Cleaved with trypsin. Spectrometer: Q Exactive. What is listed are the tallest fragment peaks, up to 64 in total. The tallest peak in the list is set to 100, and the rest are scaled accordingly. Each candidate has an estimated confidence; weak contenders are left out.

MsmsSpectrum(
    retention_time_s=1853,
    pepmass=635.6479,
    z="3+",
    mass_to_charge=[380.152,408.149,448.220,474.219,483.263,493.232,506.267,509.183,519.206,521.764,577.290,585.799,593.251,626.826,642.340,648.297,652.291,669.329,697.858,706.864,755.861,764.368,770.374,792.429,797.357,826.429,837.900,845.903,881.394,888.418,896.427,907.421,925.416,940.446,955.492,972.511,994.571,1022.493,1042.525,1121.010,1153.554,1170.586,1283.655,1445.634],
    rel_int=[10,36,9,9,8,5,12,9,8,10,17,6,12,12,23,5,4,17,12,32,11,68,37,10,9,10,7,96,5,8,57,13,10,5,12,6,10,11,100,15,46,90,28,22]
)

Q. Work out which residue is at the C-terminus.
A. That is lysine (K).

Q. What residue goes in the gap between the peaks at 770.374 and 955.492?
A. Gap of 185.118 observed, consistent with residue mass 185.116 for lysine (K) with carbamidomethylation.

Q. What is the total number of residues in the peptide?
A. 15 residues long.

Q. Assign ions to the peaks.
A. y4 506.267, y5 669.329, y6 770.374, y7 955.492, y8 1042.525, y8^2 521.764, y9 1170.586, y9^2 585.799, y10 1283.655, y10^2 642.340, y11^2 706.864, y12^2 764.368, y13^2 845.903, y14^2 896.427, b4 493.232, y5-NH3 652.291, y9-NH3 1153.554, y9-NH3^2 577.290, y11-H2O^2 697.858, y12-NH3^2 755.861

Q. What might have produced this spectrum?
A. LTYDEIQSK[Carbamidomethyl]TYMEVK [0.90]

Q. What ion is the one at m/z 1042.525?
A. m/z 1042.525 is identified as y8, representing the last 8 residues (SKTYMEVK), charge 1+.